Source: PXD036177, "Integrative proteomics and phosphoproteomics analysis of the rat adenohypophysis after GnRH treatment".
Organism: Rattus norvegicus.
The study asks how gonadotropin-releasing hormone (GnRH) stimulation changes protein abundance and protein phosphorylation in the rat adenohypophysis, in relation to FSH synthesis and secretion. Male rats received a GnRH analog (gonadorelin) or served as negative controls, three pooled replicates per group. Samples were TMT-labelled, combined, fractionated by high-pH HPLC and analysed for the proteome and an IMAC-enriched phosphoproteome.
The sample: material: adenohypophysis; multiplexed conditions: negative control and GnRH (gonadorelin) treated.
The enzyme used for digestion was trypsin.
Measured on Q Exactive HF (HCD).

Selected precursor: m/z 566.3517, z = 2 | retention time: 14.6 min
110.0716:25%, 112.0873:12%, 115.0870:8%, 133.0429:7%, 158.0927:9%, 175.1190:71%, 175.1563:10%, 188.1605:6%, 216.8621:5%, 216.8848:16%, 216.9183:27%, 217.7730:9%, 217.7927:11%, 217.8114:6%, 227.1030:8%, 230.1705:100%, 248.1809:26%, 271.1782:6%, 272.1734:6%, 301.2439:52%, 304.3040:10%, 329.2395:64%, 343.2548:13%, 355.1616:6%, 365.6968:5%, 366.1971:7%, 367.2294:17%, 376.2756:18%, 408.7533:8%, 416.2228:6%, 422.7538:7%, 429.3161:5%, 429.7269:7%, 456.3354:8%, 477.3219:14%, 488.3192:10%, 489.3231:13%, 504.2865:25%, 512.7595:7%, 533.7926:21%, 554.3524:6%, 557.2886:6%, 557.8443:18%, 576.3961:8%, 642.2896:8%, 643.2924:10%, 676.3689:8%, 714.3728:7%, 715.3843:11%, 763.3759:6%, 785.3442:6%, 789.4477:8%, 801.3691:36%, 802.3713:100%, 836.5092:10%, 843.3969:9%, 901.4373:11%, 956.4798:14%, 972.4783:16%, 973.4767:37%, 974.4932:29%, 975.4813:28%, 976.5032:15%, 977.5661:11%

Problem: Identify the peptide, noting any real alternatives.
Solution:
- (tmt)-LLHNHLR (0.95)

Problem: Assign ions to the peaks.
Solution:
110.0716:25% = imm(H), 112.0873:12% = imm(R-17), 115.0870:8% = none, 133.0429:7% = none, 158.0927:9% = y1-17, 175.1190:71% = y1, 175.1563:10% = none, 188.1605:6% = none, 216.8621:5% = none, 216.8848:16% = none, 216.9183:27% = none, 217.7730:9% = none, 217.7927:11% = none, 217.8114:6% = none, 227.1030:8% = none, 230.1705:100% = tag ion, 248.1809:26% = none, 271.1782:6% = y2-17, 272.1734:6% = none, 301.2439:52% = none, 304.3040:10% = none, 329.2395:64% = none, 343.2548:13% = b1, 355.1616:6% = none, 365.6968:5% = none, 366.1971:7% = none, 367.2294:17% = none, 376.2756:18% = none, 408.7533:8% = none, 416.2228:6% = none, 422.7538:7% = b5^2+, 429.3161:5% = none, 429.7269:7% = none, 456.3354:8% = b2, 477.3219:14% = none, 488.3192:10% = none, 489.3231:13% = none, 504.2865:25% = none, 512.7595:7% = none, 533.7926:21% = none, 554.3524:6% = none, 557.2886:6% = none, 557.8443:18% = none, 576.3961:8% = none, 642.2896:8% = none, 643.2924:10% = none, 676.3689:8% = y5, 714.3728:7% = none, 715.3843:11% = none, 763.3759:6% = none, 785.3442:6% = none, 789.4477:8% = y6, 801.3691:36% = none, 802.3713:100% = none, 836.5092:10% = none, 843.3969:9% = none, 901.4373:11% = none, 956.4798:14% = none, 972.4783:16% = none, 973.4767:37% = none, 974.4932:29% = none, 975.4813:28% = none, 976.5032:15% = none, 977.5661:11% = none